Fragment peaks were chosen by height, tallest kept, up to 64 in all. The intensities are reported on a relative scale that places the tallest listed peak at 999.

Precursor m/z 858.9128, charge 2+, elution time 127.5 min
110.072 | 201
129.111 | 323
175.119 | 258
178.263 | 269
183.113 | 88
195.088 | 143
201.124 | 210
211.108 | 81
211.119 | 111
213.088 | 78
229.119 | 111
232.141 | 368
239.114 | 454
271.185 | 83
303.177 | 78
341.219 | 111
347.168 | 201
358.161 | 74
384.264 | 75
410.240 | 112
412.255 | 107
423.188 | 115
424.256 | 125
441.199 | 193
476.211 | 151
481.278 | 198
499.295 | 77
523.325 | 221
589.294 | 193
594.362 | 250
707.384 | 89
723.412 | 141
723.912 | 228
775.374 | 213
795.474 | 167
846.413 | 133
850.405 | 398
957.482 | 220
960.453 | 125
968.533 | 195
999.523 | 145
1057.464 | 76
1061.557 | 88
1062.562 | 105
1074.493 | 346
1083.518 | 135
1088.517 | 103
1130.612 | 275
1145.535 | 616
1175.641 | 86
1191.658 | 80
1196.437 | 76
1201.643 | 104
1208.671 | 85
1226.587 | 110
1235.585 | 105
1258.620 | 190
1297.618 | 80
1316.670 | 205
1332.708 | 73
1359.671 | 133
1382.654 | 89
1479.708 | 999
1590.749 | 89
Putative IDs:
1. EVETLANNAWLEN[+0.9840]GR (0.99)
Precursor mass error: -0.3 ppm
Matched intensity: 36%
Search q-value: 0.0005
Protein: Hypothetical conserved protein (RHE_PF00104, Q2JZI9)
Organism: Rhizobium etli
Peaks accounted for:
110.072 | 201 = ?
129.111 | 323 = ?
175.119 | 258 = y1
178.263 | 269 = ?
183.113 | 88 = ?
195.088 | 143 = ?
201.124 | 210 = a2
211.108 | 81 = b2-H2O
211.119 | 111 = ?
213.088 | 78 = ?
229.119 | 111 = b2
232.141 | 368 = y2
239.114 | 454 = ?
271.185 | 83 = ?
303.177 | 78 = ?
341.219 | 111 = ?
347.168 | 201 = y3
358.161 | 74 = b3
384.264 | 75 = ?
410.240 | 112 = ?
412.255 | 107 = ?
423.188 | 115 = ?
424.256 | 125 = ?
441.199 | 193 = b4-H2O
476.211 | 151 = y4
481.278 | 198 = ?
499.295 | 77 = ?
523.325 | 221 = ?
589.294 | 193 = y5
594.362 | 250 = ?
707.384 | 89 = ?
723.412 | 141 = ?
723.912 | 228 = ?
775.374 | 213 = y6
795.474 | 167 = ?
846.413 | 133 = y7
850.405 | 398 = precursor-NH3 2+
957.482 | 220 = ?
960.453 | 125 = y8
968.533 | 195 = ?
999.523 | 145 = ?
1057.464 | 76 = y9-NH3
1061.557 | 88 = ?
1062.562 | 105 = ?
1074.493 | 346 = y9
1083.518 | 135 = ?
1088.517 | 103 = ?
1130.612 | 275 = ?
1145.535 | 616 = y10
1175.641 | 86 = ?
1191.658 | 80 = ?
1196.437 | 76 = ?
1201.643 | 104 = ?
1208.671 | 85 = ?
1226.587 | 110 = ?
1235.585 | 105 = ?
1258.620 | 190 = y11
1297.618 | 80 = ?
1316.670 | 205 = ?
1332.708 | 73 = ?
1359.671 | 133 = y12
1382.654 | 89 = ?
1479.708 | 999 = ?
1590.749 | 89 = ?

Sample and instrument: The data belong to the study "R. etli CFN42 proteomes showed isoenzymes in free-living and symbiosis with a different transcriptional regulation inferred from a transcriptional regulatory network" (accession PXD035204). The sample originates from Rhizobium etli CFN 42. Recorded for this sample: strain: CFN42; material: free-living cells; setting: free-living culture; time: 6 h growth; medium: minimal medium with ammonium chloride and succinate. Enzymatic digestion was performed using trypsin. The spectra come from LTQ, and fragmentation was by HCD.